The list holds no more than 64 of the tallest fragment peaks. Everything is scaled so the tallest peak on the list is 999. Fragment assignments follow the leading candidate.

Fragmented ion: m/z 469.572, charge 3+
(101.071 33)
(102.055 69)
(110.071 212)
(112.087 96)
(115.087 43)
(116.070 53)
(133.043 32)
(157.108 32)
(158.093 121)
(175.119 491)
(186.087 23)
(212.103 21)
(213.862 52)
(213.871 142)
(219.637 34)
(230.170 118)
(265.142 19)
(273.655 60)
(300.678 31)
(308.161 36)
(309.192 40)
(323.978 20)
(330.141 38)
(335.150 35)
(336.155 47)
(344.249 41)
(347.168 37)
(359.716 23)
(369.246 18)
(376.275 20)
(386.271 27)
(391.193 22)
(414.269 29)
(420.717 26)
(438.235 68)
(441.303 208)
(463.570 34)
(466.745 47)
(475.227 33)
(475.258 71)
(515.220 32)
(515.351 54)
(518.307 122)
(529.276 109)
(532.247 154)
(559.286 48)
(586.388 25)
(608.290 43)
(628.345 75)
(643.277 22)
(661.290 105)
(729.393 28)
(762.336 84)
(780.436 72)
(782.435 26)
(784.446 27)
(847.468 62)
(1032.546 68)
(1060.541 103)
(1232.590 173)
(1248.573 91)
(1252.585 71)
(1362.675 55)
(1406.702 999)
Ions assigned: 175.119 is y_1; 347.168 is y_3; 475.227 is y_4; 532.247 is y_5; 661.290 is y_6; 762.336 is y_7; 386.271 is b_1; 273.655 is b_2^2; 438.235 is b_5^2; 466.745 is b_6^2; 1060.541 is b_7; 559.286 is b_8^2; 1232.590 is b_9; 157.108 is y_1-H2O; 158.093 is y_1-NH3; 330.141 is y_3-NH3; 515.220 is y_5-NH3; 643.277 is y_6-H2O; 529.276 is b_2-NH3; 265.142 is b_2-NH3^2; 628.345 is b_3-NH3; 729.393 is b_4-NH3; 608.290 is b_9-NH3^2; 518.307 is a_2; 1032.546 is a_7; 463.570 is precursor-H2O^3; 1406.702 is precursor; 101.071 is imm(Q); 102.055 is imm(E); 112.087 is imm(R-NH3); 133.043 is imm(C(cam)); 230.170 is cleaved tag
Likeliest peptide: [TMT6plex]-RC[Carbamidomethyl]VTEGQGDR (firm, 99%)
Elemental formula: C52[13C]4H96N19[15N]O20S
Calculated monoisotopic mass: 1405.6935 Da
Explained intensity: 67%
Bonds covered: 9 of 9
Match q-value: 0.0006
Protein's organism: Homo sapiens
Residues whose order the peaks leave open: none

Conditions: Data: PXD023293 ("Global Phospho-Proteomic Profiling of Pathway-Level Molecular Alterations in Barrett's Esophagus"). The material is from Homo sapiens. Sample conditions: material: esophageal biopsy; multiplexed: Barrett's esophagus, paired adjacent normal and non-Barrett's control biopsies. Proteolysis: trypsin. Instrument = Q Exactive HF-X. These are deconvoluted peaks, so an ion of higher charge, the precursor included, can appear at its 1+ m/z.